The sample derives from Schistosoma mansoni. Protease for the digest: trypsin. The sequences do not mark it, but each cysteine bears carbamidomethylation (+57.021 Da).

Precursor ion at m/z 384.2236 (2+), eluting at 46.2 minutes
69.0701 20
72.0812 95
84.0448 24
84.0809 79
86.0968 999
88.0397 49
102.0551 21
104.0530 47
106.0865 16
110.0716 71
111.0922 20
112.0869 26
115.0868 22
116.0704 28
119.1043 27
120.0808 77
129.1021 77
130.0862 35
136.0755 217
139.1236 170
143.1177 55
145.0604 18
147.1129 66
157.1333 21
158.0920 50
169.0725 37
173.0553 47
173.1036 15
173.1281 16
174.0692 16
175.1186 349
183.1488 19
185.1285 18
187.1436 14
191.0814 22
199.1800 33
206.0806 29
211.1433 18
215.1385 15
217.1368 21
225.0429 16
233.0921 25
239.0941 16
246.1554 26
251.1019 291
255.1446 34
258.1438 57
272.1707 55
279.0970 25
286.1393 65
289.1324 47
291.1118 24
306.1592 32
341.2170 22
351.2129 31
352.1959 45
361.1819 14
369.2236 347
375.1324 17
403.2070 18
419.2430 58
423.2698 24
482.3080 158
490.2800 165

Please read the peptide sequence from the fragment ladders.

The 2+ precursor at m/z 384.2236 corresponds to a neutral mass of 766.433 Da.

y ions read from the C-terminal end; the starting point is water plus a proton (19.018):
y1 175.1186: +156.1008 = R
y2 272.1707: +97.0521 = P
y3 369.2236: +97.0529 = P
y4 482.3080: +113.0844 = L/I
Interval from the last y ion to the full peptide (MH+): 285.13 = possibly E + R, or V + W (order not shown)

Start at 1.007 (a proton) and follow the b series from the N-terminus:
b2 173.0553: +172.0480 = possibly D + G (order not shown)
b3 286.1393: +113.0840 = L/I

From these steps alone: <gap 172.0480>LLPPR. Read L as L or I.

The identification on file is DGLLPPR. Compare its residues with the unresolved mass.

172.0480 = DG (calculated 172.048)
Total: 766.434 Da calculated, 766.433 Da from the precursor.

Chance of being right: 0.95
What each peak is: {"86.0968": "immonium L/I", "88.0397": "a1", "112.0869": "immonium R-NH3", "145.0604": "a2", "158.0920": "y1-NH3", "173.0553": "b2", "175.1186": "y1", "183.1488": "internal-LP-CO", "211.1433": "internal-LP", "255.1446": "y2-NH3", "258.1438": "a3", "272.1707": "y2", "286.1393": "b3", "351.2129": "y3-H2O", "352.1959": "y3-NH3", "369.2236": "y3", "482.3080": "y4"}